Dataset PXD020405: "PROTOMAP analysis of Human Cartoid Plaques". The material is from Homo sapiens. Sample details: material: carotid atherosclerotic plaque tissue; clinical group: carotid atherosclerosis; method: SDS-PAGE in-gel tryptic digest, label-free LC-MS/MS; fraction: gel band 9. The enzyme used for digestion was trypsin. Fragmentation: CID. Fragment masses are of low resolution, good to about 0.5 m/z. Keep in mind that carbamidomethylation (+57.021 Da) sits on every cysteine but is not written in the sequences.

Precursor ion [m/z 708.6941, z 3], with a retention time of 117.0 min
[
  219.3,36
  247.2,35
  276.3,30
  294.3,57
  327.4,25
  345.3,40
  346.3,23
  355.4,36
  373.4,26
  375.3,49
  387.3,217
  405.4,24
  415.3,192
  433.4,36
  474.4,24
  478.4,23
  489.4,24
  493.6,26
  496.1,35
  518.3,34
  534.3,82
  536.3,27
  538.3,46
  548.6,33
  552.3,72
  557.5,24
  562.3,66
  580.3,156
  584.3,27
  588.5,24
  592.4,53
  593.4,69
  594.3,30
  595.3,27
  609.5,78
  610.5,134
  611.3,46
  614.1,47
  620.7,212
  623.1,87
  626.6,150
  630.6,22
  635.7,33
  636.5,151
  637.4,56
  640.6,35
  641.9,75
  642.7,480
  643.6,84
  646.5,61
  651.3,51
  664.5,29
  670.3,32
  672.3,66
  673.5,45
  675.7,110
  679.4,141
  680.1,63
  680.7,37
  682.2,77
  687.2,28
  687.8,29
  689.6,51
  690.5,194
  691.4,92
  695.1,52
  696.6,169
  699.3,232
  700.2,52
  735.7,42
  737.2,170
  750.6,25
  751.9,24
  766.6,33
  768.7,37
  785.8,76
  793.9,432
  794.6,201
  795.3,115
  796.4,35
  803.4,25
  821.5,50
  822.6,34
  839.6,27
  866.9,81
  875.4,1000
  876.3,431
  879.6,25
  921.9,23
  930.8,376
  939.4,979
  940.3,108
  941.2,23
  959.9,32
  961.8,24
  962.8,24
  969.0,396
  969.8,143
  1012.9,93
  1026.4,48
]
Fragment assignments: b2+ at 247.2, b3+ at 375.3, y4+ at 489.4, b4+ at 538.3, y5+ at 588.5, b5+ at 651.3, y16+++ at 675.7, y12++ at 737.2, y13++ at 793.9, y14++ at 875.4, b7+ at 879.6, y15++ at 939.4, y16++ at 1012.9
Best hit: VFQYIDLHQ[+0.9840]DEFVQTLK 0.90
Formula: C99H146N22O30 | Calculated monoisotopic mass: 2123.0575 Da | Intensity explained: 30% | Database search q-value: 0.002 | From protein: Beta-Ala-His dipeptidase (CNDP1, Q96KN2) | Taxon: Homo sapiens | Precursor neutral mass: 2123.060 Da